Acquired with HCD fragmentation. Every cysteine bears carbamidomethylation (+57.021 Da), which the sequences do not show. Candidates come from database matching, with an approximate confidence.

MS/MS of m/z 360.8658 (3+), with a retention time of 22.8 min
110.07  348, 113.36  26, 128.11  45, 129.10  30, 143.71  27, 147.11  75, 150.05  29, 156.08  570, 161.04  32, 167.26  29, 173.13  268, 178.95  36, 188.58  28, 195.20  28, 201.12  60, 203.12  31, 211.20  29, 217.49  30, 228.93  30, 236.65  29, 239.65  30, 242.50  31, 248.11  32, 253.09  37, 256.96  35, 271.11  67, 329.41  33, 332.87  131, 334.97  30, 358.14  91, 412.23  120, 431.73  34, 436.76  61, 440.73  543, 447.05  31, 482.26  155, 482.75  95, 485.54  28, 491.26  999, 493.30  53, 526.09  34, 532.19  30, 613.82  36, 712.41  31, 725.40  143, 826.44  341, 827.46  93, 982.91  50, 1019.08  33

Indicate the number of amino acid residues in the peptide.
Peptide length = 10 residues.

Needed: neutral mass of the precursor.
First m/z − 1.00728, then × 3: 1079.576 Da.

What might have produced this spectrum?
VTGPRLVSN(deam)H
Match confidence: 99%
Close rivals: nothing close

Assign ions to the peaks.
110.07: Imm-H, 156.08: y1, 173.13: a2, 201.12: b2, 253.09: y2-H2O, 271.11: y2, 358.14: y3, 412.23: y7^2, 431.73: y8-H2O^2, 440.73: y8^2, 482.26: y9-H2O^2, 482.75: y9-NH3^2, 491.26: y9^2

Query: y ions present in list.
y1, y2, y3, y7, y8 and y9.

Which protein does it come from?
Filamin-A (FLNA, P21333), residues 2516 to 2525.

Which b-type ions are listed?
b2.